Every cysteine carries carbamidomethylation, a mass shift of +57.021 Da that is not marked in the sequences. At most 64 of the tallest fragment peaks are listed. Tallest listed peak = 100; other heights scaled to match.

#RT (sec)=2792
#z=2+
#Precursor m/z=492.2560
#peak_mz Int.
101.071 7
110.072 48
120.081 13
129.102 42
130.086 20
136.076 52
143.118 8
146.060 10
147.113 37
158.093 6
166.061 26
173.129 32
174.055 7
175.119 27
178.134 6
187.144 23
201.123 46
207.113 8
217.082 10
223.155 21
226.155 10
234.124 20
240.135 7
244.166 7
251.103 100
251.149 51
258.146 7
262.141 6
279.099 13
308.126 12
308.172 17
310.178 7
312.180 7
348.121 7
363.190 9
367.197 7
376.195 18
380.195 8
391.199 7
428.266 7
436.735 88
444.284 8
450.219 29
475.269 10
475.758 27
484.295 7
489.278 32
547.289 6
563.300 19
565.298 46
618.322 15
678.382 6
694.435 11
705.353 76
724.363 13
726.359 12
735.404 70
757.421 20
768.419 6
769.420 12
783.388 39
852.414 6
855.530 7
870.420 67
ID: ISGYISTDK [99%]
Theoretical neutral mass: 982.4971 Da
Share of listed intensity explained: 31%
Backbone bonds with an ion: 8 of 8
Precursor neutral mass: 982.497 Da
Order not fixed by the main ion series: none
Explained peaks:
870.420: y8
136.076: imm Y
201.123: b2
129.102: y1-H2O
783.388: y7
147.113: y1
173.129: a2
450.219: y4
130.086: y1-NH3
563.300: y5
726.359: y6
308.126: SGY internal
363.190: y3
240.135: b3-H2O
258.146: b3
262.141: y2
852.414: y8-H2O

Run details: The sample was digested using trypsin. Tandem mass spectra were obtained by HCD.